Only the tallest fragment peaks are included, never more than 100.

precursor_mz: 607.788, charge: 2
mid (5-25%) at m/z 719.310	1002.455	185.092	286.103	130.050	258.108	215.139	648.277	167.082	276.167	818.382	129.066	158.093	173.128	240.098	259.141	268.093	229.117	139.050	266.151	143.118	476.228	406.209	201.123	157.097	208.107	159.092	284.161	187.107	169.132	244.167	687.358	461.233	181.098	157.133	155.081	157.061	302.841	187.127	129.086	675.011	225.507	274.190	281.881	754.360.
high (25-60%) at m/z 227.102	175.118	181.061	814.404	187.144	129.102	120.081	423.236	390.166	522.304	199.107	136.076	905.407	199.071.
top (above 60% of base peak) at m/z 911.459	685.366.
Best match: [+42.0106]-SSSPEYVFTR
Confidence: very strong
Modified residues: acetylation on the N-terminus
Elemental formula: C54H79N13O19
Theoretical neutral mass: 1213.5615 Da
Matched intensity: 56%
Backbone bonds with an ion: 8 of 9
Measured neutral mass: 1213.561 Da
Order not fixed by the main ion series: none
Peak annotations:
y7	911.459
y5	685.366
int(PE)	227.102
y1	175.118
y6	814.404
F immonium	120.081
y3	423.236
int(PEY)	390.166
y4	522.304
int(PE-CO)	199.107
Y immonium	136.076
b2-H2O	199.071
int(SP)	185.092
b3-H2O	286.103
b1	130.050
int(SP-H2O)	167.082
y2	276.167
y1-NH3	158.093
y2-NH3	259.141
y3-NH3	406.209
int(SP-CO)	157.097

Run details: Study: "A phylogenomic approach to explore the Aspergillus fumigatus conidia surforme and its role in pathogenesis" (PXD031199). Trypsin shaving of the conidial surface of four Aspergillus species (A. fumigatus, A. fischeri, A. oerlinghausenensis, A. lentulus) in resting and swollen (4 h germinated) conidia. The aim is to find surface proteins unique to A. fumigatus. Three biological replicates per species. Sample conditions: material: conidial surface peptides (trypsin shaving); medium: potato dextrose agar. The digest was prepared with trypsin. Analysis was carried out on Q Exactive HF.